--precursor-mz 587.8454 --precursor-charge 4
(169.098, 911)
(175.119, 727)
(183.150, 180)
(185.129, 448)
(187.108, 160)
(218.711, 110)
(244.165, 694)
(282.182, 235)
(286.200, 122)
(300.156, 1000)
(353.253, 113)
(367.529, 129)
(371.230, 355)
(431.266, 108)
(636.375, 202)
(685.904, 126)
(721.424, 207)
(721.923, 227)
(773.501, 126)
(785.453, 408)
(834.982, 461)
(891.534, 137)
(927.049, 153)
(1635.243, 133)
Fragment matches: 175.119 = y1 +R | 636.375 = y13++ | 685.904 = y14++ +V | 721.424 = y15++ +A | 785.453 = y16++ +Q | 834.982 = y17++ +V | 891.534 = y18++ +I | 927.049 = y19++ +A | 185.129 = b2 +LA | 300.156 = b3 +D | 169.098 = PA internal | 282.182 = PAI internal | 721.923 = y15++ 13C
ID: LADVPAIVQAVAARFGAGPLAGKR
How sure: good, 90%
Competing matches: none
PTMs: none | Formula: C106H178N32O28 | Error: +1.6 ppm | Explained intensity: 70% | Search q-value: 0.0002 | Protein's organism: Myxococcus xanthus | Order not shown by the fragments: L1-A2, V4-P5, A12-K23

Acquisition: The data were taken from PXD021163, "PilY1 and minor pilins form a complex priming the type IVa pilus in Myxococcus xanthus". Organism of origin: Myxococcus xanthus DK 1622. The sample: strain: DK1622 derivative. The sample was digested using trypsin. Which instrument? Q Exactive.